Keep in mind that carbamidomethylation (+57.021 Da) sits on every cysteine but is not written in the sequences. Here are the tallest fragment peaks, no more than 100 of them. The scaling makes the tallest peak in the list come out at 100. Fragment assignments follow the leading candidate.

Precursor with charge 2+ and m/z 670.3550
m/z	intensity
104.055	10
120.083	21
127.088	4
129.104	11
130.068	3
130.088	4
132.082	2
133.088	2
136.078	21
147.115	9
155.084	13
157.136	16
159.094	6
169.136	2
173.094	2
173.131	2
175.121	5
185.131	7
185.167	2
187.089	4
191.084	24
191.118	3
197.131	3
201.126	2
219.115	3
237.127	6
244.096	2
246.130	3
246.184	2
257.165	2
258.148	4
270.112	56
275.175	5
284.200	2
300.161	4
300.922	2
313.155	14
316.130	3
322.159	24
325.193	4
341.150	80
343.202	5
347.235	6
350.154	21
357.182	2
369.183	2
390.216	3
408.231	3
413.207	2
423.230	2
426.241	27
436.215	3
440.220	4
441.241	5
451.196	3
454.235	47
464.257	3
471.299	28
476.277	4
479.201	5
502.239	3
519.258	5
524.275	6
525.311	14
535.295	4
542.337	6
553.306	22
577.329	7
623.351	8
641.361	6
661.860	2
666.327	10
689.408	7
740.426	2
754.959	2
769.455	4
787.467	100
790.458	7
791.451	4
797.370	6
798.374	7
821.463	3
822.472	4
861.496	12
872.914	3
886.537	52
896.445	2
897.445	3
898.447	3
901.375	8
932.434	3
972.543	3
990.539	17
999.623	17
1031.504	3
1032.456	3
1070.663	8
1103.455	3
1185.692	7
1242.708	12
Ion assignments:
- 120.083: immonium F
- 129.104: y1-H2O
- 130.088: y1-NH3
- 136.078: immonium Y
- 147.115: y1
- 159.094: immonium W
- 257.165: y2-H2O
- 258.148: y2-NH3
- 275.175: y2
- 322.159: a2
- 325.193: internal-PVQ
- 350.154: b2
- 471.299: y4
- 479.201: b3
- 525.311: y5-NH3
- 542.337: y5
- 689.408: y6
- 790.458: y7
- 861.496: y8
- 990.539: y9
Candidate: YWEATFAPVQK
ID confidence: high
Alternative assignments: none
Modified residues: none
Elemental formula: C65H90N14O17
Calculated monoisotopic mass: 1338.6608 Da
Error: +25.8 ppm
Intensity explained: 23%
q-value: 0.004
Protein: asparagine synthase (glutamine-hydrolyzing) (asnB, A0AAW8RFJ6)
Protein positions: 223-233

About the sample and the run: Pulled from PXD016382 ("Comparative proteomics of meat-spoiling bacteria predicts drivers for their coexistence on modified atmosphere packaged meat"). Experimental condition: material: bacterial cells; medium: meat simulation medium; time: exponential growth phase. Digestion of the proteins employed trypsin. Note that the data were acquired on Q Exactive HF-X with HCD fragmentation.